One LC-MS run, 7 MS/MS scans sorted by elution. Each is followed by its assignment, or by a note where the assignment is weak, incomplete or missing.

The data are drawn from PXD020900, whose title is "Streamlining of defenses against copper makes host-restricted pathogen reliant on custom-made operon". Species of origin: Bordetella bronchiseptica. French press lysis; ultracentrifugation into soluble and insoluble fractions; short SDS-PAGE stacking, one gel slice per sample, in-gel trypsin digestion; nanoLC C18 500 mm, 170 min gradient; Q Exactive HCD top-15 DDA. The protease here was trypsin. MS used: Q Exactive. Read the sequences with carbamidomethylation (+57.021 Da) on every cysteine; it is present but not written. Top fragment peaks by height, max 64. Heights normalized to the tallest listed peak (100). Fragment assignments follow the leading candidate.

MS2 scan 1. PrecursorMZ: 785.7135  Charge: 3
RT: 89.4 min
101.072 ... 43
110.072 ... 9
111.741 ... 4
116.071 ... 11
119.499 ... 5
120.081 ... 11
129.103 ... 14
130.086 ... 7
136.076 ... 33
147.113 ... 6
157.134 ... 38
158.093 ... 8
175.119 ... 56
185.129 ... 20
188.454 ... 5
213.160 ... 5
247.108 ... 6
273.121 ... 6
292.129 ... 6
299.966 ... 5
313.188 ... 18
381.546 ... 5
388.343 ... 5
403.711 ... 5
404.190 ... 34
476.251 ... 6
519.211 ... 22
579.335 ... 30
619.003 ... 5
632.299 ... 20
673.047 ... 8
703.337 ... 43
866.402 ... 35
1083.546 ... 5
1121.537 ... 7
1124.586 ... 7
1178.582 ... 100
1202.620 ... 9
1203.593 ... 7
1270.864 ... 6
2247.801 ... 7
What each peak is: nothing assigned
First choice: unidentified

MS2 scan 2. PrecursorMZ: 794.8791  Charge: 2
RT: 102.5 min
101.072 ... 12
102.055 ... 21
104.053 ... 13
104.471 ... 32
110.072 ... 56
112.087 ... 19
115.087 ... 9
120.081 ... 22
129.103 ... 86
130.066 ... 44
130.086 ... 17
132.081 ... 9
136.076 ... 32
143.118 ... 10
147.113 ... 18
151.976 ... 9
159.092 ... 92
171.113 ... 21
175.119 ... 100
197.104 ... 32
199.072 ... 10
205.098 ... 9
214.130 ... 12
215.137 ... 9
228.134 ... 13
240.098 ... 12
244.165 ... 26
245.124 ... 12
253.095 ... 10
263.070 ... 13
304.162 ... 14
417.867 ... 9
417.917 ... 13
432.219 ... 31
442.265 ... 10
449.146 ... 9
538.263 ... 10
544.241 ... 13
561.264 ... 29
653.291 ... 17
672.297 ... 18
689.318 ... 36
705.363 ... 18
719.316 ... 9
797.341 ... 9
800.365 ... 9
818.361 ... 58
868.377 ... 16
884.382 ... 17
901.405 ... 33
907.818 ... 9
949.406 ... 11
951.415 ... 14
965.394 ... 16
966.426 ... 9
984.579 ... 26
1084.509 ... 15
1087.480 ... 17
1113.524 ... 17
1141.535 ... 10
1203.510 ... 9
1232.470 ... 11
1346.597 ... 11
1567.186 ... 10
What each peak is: 175.119 -> y1, 705.363 -> y6, 1084.509 -> y9, 214.130 -> b2, 884.382 -> b7, 1141.535 -> b10, 245.124 -> y2-17, 197.104 -> b2-17, 101.072 -> immonium Q, 102.055 -> immonium E, 112.087 -> immonium R-17, 136.076 -> immonium Y, 159.092 -> immonium W
First choice: GRYQSYEGSLWSR, medium, 75%

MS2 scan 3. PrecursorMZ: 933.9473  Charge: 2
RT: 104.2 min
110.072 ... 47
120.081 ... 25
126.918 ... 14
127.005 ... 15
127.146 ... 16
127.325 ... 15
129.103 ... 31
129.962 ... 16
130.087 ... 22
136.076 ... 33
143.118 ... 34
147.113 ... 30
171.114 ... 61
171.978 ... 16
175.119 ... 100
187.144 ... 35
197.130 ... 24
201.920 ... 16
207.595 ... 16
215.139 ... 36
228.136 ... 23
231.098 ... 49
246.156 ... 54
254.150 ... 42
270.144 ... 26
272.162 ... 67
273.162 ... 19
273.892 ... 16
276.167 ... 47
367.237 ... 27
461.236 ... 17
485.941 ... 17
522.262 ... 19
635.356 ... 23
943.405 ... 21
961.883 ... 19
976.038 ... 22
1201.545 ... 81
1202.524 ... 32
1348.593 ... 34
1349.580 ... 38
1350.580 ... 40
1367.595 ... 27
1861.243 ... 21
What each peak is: nothing assigned
First choice: unidentified

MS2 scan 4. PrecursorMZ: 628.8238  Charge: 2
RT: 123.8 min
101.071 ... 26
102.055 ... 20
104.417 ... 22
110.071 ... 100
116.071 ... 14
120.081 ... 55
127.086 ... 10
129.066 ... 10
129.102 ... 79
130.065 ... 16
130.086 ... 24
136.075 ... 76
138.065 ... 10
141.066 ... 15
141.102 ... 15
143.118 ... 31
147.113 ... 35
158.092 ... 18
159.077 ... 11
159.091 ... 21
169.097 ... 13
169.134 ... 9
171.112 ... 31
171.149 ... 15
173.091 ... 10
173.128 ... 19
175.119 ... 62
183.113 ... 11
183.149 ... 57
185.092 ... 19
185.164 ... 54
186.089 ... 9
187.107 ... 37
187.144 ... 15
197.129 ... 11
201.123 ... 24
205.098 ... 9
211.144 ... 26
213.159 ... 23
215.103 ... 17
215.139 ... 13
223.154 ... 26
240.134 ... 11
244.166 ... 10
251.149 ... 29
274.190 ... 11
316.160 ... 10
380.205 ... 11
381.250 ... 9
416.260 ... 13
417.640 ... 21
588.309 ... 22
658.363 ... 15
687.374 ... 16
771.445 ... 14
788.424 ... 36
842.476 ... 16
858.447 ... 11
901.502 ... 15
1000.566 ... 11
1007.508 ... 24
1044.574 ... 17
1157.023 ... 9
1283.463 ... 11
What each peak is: 175.119 -> y1, 416.260 -> y3, 588.309 -> y5, 687.374 -> y6, 788.424 -> y7, 901.502 -> y8, 158.092 -> y1-17, 102.055 -> a1, 101.071 -> immonium Q
First choice: EEPLTVGDLQR, fairly high, 85%
Mods: none
Formula: C53H89N15O20

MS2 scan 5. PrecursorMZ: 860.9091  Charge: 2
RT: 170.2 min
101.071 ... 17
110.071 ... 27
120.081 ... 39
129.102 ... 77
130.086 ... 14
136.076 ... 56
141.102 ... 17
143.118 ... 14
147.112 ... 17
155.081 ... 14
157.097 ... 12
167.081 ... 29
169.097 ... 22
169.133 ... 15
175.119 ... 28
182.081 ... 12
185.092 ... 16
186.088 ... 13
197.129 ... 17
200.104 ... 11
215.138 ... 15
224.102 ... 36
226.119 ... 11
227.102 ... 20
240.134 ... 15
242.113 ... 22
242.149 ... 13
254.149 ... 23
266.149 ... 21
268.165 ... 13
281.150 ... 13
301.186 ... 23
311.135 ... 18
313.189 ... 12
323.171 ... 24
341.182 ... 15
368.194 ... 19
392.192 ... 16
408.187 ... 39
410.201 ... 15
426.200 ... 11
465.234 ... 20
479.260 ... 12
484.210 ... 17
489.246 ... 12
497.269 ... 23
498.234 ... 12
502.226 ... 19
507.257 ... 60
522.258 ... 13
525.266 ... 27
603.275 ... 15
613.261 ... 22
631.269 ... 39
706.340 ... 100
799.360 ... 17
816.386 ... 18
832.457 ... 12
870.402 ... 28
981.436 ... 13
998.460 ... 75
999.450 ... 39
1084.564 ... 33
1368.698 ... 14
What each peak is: 182.081 -> y1, 281.150 -> y2, 465.234 -> y4, 522.258 -> y5, 706.340 -> y7, 816.386 -> b7, 502.226 -> b4-17, 631.269 -> b5-17, 799.360 -> b7-17, 870.402 -> b8-17, 998.460 -> b9-17, 101.071 -> a1, 224.102 -> PSG-18 internal, 240.134 -> PAA internal, 242.113 -> PSG internal, 341.182 -> GPSV internal, 368.194 -> PAAQ internal, 426.200 -> PSGPS internal, 525.266 -> PSGPSV internal, 120.081 -> immonium F, 136.076 -> immonium Y
First choice: QFKDEPAAQPSGPSVY, medium, 80%

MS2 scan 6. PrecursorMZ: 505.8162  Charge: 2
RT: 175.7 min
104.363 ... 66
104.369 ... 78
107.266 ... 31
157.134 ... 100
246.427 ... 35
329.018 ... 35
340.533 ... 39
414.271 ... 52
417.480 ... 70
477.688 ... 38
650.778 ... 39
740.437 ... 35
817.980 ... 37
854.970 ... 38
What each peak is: 414.271 -> y4, 157.134 -> a2
First choice: AIADLIGPLK, low, 60%

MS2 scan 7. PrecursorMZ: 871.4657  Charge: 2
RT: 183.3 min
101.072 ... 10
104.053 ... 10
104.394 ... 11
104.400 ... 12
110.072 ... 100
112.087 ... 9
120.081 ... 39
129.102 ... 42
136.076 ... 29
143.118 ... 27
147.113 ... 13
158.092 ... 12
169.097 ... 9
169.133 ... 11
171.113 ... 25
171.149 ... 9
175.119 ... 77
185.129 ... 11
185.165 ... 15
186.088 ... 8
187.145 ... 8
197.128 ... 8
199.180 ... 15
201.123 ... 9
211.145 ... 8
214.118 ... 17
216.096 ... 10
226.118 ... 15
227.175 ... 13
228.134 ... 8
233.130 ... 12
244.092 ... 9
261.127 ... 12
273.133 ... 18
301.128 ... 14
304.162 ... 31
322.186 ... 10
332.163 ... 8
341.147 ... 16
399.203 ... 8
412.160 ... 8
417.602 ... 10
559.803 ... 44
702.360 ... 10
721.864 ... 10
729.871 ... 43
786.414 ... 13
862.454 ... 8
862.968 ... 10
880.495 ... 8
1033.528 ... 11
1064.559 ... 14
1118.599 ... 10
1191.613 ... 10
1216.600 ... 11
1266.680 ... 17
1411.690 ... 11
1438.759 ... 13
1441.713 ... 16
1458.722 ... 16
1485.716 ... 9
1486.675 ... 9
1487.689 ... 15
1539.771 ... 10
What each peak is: 175.119 -> y1, 304.162 -> y2, 1118.599 -> y9, 559.803 -> y9(2+), 729.871 -> y12(2+), 786.414 -> y13(2+), 171.113 -> b2, 1438.759 -> b13, 158.092 -> y1-17, 1216.600 -> y10-17, 1441.713 -> y12-17, 143.118 -> a2, 862.454 -> prec-18(2+), 341.147 -> PQD internal, 101.072 -> immonium Q, 104.053 -> immonium M, 112.087 -> immonium R-17
First choice: GILPQDTLAMLREER, fairly high, 85%
Mods: none
Formula: C74H128N22O24S